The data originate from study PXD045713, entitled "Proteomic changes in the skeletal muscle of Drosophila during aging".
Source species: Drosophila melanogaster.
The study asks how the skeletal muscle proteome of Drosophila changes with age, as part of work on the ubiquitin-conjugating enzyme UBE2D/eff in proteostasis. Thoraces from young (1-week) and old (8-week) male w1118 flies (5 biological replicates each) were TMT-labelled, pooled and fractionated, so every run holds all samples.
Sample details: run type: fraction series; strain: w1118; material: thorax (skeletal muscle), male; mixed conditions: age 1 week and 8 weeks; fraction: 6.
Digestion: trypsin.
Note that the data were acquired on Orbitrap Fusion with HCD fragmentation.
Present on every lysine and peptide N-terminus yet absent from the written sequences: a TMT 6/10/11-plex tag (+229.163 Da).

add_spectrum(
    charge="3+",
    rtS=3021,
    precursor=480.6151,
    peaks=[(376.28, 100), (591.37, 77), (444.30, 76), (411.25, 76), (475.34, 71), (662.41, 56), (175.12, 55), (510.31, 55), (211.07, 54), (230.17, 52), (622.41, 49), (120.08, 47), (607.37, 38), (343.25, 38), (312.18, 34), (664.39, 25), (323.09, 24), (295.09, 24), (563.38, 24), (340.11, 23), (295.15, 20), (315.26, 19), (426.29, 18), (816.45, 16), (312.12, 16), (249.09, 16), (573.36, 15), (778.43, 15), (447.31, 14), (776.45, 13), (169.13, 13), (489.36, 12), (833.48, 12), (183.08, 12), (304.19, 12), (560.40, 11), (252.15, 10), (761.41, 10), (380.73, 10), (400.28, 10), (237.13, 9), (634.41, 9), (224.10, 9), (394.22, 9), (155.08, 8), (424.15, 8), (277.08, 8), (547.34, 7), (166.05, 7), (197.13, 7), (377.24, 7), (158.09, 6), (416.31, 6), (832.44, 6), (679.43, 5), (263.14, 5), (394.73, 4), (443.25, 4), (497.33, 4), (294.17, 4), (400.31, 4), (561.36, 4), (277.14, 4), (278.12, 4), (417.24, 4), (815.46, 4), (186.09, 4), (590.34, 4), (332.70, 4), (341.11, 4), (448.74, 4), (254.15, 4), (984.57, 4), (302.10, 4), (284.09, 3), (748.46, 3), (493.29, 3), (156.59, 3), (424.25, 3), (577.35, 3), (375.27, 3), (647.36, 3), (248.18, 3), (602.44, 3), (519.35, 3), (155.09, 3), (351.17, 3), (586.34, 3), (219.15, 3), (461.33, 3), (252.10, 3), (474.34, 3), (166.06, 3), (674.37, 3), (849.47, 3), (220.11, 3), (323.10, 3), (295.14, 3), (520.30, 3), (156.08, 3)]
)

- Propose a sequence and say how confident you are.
  ITFANGPVVHR
Posterior probability: 99%

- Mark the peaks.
  b(3) (591.37), b(2) (444.30), y(3) (411.25), b(4) (662.41), y(1) (175.12), y(4) (510.31), cleaved tag (230.17), imm F (120.08), y(5) (607.37), b(1) (343.25), y(2) (312.18), y(6) (664.39), a(3) (563.38), y(2)-NH3 (295.15), a(1) (315.26), b(2)-H2O (426.29), b(6)-NH3 (816.45), b(3)-H2O (573.36), y(7) (778.43), b(5) (776.45), int. PV-CO (169.13), b(6) (833.48), y(5)++ (304.19), y(7)-NH3 (761.41), int. VH (237.13), a(4) (634.41), y(3)-NH3 (394.22), int. GP (155.08), int. PV (197.13), y(1)-NH3 (158.09), a(2) (416.31), y(8)-NH3 (832.44), y(2)-H2O (294.17), b(6)-H2O (815.46), int. AN (186.09), y(5)-NH3 (590.34), y(6)++ (332.70), int. GPV (254.15), a(5) (748.46), y(4)-NH3 (493.29), y(2)++ (156.59), y(6)-NH3 (647.36), y(8) (849.47)

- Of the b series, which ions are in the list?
  b1, b2, b3, b4, b5 and b6.

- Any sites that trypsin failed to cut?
  No.

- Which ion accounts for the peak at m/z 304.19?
  Ion: y(5)++. m/z: 304.19. Corresponds to the last 5 residues (PVVHR), charge 2+.

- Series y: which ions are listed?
  y1, y2, y3, y4, y5, y6, y7 and y8.